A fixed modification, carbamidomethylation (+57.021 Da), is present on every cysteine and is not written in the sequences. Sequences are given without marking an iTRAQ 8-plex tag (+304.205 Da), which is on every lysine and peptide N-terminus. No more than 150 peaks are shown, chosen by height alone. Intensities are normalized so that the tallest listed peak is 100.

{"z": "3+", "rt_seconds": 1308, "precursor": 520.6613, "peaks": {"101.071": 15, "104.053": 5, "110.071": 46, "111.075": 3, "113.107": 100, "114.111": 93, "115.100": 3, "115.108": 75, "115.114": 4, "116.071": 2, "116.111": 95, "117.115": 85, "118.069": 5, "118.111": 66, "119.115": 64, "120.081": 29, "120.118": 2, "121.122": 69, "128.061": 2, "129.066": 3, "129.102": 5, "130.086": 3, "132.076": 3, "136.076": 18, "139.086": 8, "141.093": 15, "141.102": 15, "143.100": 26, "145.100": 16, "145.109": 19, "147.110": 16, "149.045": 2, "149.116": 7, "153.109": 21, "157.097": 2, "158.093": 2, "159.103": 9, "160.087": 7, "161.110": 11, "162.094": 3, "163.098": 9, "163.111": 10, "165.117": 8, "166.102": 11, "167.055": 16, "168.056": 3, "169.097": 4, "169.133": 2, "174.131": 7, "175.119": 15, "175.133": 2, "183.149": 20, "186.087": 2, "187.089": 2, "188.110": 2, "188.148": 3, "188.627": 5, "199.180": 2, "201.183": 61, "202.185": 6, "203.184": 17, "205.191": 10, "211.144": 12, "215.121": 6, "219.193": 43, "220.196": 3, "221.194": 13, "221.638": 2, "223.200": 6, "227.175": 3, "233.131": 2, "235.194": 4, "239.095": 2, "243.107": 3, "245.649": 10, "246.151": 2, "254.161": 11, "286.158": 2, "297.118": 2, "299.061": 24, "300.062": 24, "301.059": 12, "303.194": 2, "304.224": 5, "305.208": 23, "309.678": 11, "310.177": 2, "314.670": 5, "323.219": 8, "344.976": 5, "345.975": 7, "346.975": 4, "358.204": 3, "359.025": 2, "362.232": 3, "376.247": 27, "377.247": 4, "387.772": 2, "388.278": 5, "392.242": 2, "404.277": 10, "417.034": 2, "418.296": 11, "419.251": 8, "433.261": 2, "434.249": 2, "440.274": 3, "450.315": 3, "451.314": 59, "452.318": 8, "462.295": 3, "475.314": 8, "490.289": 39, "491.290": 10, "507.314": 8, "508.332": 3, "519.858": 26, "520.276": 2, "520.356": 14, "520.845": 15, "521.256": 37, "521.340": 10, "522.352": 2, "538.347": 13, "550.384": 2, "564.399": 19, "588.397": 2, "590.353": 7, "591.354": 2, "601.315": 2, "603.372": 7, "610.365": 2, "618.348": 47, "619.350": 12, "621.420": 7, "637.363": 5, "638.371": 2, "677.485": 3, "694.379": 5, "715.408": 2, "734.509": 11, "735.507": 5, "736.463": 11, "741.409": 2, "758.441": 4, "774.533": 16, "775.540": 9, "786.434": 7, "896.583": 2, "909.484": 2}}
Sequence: ANQPAPLLK (secure)
Precursor mass error: -2.3 ppm
Bonds covered: 8 of 8
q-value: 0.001
Precursor neutral mass: 1558.962 Da
Fragment annotation: y1 (451.314) | y2 (564.399) | y3 (677.485) | y4 (774.533) | y4^2+ (387.772) | b1 (376.247) | b2 (490.289) | b3 (618.348) | b4 (715.408) | b5 (786.434) | b3-NH3 (601.315) | a2 (462.295) | a3 (590.353) | a5 (758.441) | Imm-Q (101.071) | intact tag (305.208) | tag reporter (113.107) | tag reporter (114.111) | tag reporter (115.108) | tag reporter (115.114) | tag reporter (116.111) | tag reporter (117.115) | tag reporter (118.111) | tag reporter (119.115) | tag reporter (120.118) | tag reporter (121.122) | b1 M+1 (377.247) | y1 M+1 (452.318) | b2 M+1 (491.290) | a3 M+1 (591.354) | b3 M+1 (619.350) | y4 M+1 (775.540)

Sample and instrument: Organism of origin: Prorocentrum donghaiense. Trizol protein extraction, reduction/alkylation, trypsin digestion, C18 desalting, iTRAQ 8-plex labelling, high-pH reversed-phase fractionation, nano-LC-MS/MS on a Q Exactive. Recorded for this sample: material: cells; medium: K medium in filtered seawater (30 psu); itraq mix: 19, 22, 25 and 28 °C, two biological replicates each. Protease used: trypsin. Mass spectrometer: Q Exactive. Fragmentation method: HCD.